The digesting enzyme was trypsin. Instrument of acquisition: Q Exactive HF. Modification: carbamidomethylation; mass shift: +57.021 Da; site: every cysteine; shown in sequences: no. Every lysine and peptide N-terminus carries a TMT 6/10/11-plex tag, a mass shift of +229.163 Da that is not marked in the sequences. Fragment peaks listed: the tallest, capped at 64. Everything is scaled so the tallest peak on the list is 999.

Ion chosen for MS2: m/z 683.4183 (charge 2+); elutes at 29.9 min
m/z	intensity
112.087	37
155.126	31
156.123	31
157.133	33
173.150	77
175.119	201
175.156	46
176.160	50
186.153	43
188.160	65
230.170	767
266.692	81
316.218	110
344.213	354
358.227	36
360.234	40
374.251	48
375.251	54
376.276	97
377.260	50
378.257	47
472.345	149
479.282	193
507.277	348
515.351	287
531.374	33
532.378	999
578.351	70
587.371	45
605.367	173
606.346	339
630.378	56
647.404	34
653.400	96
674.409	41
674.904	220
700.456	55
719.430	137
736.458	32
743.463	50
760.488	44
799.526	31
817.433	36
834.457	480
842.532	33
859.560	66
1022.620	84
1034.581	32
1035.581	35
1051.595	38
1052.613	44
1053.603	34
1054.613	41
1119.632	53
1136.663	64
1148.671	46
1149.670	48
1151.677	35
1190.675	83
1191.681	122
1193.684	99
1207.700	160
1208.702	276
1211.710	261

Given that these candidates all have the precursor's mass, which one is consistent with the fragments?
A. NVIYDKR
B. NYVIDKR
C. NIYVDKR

B; NYVIDKR. Number of matched b and y ions: 7 for A, 11 for B and 7 for C.

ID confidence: high
Fragment matches: immonium R-NH3 = 112.09; y1 = 175.12; whole tag = 230.17; a1 = 316.22; b1 = 344.21; a2 = 479.28; b2 = 507.28; y2-NH3 = 515.35; y2 = 532.38; a3 = 578.35; b3 = 606.35; y3-NH3 = 630.38; y3 = 647.40; p-H2O++ = 674.41; p-NH3++ = 674.90; b4 = 719.43; y4-NH3 = 743.46; y4 = 760.49; b5-NH3 = 817.43; b5 = 834.46; y5-NH3 = 842.53; y5 = 859.56; y6 = 1022.62